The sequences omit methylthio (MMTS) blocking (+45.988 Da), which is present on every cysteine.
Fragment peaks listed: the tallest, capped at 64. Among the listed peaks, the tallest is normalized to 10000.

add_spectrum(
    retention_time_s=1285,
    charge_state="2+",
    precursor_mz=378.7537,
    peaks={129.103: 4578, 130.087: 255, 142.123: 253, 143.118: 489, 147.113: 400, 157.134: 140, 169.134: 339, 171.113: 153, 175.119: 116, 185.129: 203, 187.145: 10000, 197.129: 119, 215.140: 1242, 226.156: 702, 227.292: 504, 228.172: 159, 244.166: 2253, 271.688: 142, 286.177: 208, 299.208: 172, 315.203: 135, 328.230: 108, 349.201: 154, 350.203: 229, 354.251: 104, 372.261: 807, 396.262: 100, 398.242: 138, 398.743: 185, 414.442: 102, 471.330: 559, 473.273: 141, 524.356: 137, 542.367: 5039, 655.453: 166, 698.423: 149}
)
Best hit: TIAVKPK (almost certain, 99%)
Modified residues: none
Calculated monoisotopic mass: 755.4905 Da
Intensity explained: 92%
Backbone bonds with an ion: 6 of 6
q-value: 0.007
Order not shown by the fragments: none
Annotated peaks:
- 129.10: y1-H2O
- 130.09: y1-NH3
- 143.12: int AV-CO
- 147.11: y1
- 157.13: int IA-CO
- 171.11: int AV
- 185.13: int IA
- 187.15: a2
- 197.13: b2-H2O
- 215.14: b2
- 226.16: y2-H2O
- 228.17: int VK
- 244.17: y2
- 271.69: y5^2
- 286.18: b3
- 299.21: int AVK
- 328.23: y6^2
- 354.25: y3-H2O
- 372.26: y3
- 396.26: int AVKP
- 471.33: y4
- 542.37: y5
- 655.45: y6

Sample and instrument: The sample was sourced from Arabidopsis thaliana. Conditions of this sample: strain: Col-0; material: seedlings, 7-day-old; extract: streptavidin pull-down of biotinylated proteins, on-bead trypsin digest. Peptides were produced with trypsin as the protease. Precursors were fragmented using HCD; instrument: Orbitrap Exploris 480.